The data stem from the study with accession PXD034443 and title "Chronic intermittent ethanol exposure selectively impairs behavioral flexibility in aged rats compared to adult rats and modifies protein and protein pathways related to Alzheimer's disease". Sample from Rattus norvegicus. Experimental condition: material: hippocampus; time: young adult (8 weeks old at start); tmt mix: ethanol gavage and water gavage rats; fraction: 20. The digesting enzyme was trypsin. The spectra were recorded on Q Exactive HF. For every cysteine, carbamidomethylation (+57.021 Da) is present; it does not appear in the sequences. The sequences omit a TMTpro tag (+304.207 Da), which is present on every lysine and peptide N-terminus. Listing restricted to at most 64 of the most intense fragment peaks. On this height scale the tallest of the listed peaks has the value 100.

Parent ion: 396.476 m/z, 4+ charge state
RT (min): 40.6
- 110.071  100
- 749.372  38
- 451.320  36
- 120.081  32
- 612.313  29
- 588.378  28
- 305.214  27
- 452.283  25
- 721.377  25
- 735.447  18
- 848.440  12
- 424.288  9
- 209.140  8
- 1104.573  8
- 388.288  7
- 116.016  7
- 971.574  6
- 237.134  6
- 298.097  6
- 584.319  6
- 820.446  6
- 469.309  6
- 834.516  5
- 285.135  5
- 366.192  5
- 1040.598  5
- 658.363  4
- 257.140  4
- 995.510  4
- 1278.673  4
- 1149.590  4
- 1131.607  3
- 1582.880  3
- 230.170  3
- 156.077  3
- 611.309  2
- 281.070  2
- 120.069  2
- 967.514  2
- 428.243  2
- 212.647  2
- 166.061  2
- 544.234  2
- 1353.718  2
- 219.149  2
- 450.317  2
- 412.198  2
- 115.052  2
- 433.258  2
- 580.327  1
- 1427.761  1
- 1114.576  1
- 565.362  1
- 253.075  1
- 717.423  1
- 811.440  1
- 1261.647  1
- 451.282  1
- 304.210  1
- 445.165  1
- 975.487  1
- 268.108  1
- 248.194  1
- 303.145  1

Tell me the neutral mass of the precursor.
1581.875 Da [(m/z − 1.00728) × 4].

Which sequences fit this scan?
* FCHVFHK - 99%

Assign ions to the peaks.
imm(H): 110.071
imm(F): 120.081
int. HV-CO: 209.140
int. HV: 237.134
int. FH-CO: 257.140
int. FH: 285.135
int. CH: 298.097
cleaved tag: 305.214
a1: 424.288
y1: 451.320
b1: 452.283
int. CHVF: 544.234
a2: 584.319
y2: 588.378
b2: 612.313
a3: 721.377
y3: 735.447
b3: 749.372
a4: 820.446
y4: 834.516
b4: 848.440
a5: 967.514
y5: 971.574
b5: 995.510
y6: 1131.607
p: 1582.880

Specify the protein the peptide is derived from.
Huntingtin interacting protein 1 (Hip1, A0ABK0LGQ7), residues 106 to 112.

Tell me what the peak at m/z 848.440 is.
m/z 848.440 represents b4, namely the first 4 residues (FCHV), charge 1+.